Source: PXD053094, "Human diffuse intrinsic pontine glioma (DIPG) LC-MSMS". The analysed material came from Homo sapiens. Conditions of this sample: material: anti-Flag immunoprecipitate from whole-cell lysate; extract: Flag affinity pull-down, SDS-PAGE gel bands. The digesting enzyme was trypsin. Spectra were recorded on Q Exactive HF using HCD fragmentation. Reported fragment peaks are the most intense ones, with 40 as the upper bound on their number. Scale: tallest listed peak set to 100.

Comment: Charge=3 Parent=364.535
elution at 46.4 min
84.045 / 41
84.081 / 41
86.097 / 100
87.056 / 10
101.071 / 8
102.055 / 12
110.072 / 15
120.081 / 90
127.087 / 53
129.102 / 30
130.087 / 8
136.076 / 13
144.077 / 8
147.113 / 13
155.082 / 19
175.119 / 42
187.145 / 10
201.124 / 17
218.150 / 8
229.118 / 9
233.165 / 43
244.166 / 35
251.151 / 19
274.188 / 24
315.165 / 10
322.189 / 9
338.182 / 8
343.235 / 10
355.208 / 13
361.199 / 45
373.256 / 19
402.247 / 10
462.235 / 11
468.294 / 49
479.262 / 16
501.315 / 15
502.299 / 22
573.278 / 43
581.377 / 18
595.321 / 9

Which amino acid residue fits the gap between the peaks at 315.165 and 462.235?
A residue mass of 147.068, that of phenylalanine (F), matches the observed gap of 147.070.

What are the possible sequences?
KGEFQEVVR [high, 99%]

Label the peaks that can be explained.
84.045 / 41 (immonium E-H2O)
84.081 / 41 (immonium K-NH3)
86.097 / 100 (unknown)
87.056 / 10 (unknown)
101.071 / 8 (immonium Q)
102.055 / 12 (immonium E)
110.072 / 15 (unknown)
120.081 / 90 (immonium F)
127.087 / 53 (unknown)
129.102 / 30 (unknown)
130.087 / 8 (unknown)
136.076 / 13 (unknown)
144.077 / 8 (unknown)
147.113 / 13 (unknown)
155.082 / 19 (unknown)
175.119 / 42 (y1)
187.145 / 10 (unknown)
201.124 / 17 (unknown)
218.150 / 8 (unknown)
229.118 / 9 (unknown)
233.165 / 43 (unknown)
244.166 / 35 (unknown)
251.151 / 19 (unknown)
274.188 / 24 (y2)
315.165 / 10 (b3)
322.189 / 9 (unknown)
338.182 / 8 (unknown)
343.235 / 10 (unknown)
355.208 / 13 (unknown)
361.199 / 45 (unknown)
373.256 / 19 (y3)
402.247 / 10 (unknown)
462.235 / 11 (b4)
468.294 / 49 (unknown)
479.262 / 16 (unknown)
501.315 / 15 (unknown)
502.299 / 22 (y4)
573.278 / 43 (unknown)
581.377 / 18 (unknown)
595.321 / 9 (unknown)

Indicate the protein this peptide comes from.
Transducin beta-like protein 2 (TBL2, Q9Y4P3), residues 263 to 271.

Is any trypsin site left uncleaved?
Yes; the enzyme missed 1, after K1.